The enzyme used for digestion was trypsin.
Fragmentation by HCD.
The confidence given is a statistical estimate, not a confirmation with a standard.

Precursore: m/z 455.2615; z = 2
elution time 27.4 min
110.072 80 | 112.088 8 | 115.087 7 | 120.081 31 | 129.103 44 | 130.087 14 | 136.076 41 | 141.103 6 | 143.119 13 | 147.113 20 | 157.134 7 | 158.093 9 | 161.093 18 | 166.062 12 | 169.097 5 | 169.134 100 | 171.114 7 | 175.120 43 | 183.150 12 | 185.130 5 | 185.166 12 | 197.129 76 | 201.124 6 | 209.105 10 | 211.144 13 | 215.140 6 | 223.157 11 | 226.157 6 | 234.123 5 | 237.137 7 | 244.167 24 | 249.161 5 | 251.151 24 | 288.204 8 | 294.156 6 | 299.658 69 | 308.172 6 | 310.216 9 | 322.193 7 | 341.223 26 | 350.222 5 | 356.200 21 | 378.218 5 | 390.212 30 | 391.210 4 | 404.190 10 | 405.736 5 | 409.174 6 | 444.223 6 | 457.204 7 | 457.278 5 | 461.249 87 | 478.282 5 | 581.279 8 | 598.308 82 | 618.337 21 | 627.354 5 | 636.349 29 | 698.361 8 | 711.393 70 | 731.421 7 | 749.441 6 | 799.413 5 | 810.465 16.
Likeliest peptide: VHGLAGTLAA
Reliability: likely
Not ruled out: none
Fragment assignments: 161.093 is y2, 810.465 is y9, 405.736 is y9++, 237.137 is b2, 294.156 is b3, 478.282 is b5, 636.349 is b7, 749.441 is b8, 618.337 is b7-H2O, 731.421 is b8-H2O, 110.072 is H immonium